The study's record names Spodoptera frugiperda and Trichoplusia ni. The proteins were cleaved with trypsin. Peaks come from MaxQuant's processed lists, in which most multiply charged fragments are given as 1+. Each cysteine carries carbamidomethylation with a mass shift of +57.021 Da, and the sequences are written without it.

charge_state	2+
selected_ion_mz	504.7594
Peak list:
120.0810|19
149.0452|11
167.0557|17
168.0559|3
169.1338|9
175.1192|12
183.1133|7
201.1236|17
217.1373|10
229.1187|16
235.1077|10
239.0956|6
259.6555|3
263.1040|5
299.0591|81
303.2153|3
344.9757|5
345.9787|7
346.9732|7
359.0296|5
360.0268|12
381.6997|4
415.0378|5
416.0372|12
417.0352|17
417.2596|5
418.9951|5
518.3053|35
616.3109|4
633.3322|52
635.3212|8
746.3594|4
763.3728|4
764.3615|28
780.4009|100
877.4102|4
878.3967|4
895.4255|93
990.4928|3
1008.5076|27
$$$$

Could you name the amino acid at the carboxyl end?
Arginine, R.

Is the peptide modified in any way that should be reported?
No, none.

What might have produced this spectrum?
LDFDTNKR, 99%

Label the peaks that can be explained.
imm(F) (120.0810), y1 (175.1192), a2 (201.1236), b2 (229.1187), internal-DF-CO (235.1077), y4²⁺ (259.6555), internal-DF (263.1040), y2 (303.2153), y6-H2O²⁺ (381.6997), y3 (417.2596), y4 (518.3053), y5-NH3 (616.3109), y5 (633.3322), y6-NH3 (763.3728), y6 (780.4009), y7-H2O (877.4102), y7-NH3 (878.3967), y7 (895.4255), p (1008.5076)

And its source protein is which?
Small ribosomal subunit protein eS17 (RpS17, Q962R2, Spodoptera frugiperda), residues 26 to 33; number of other genes with the same peptide: 1.

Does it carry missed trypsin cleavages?
1 (after K7).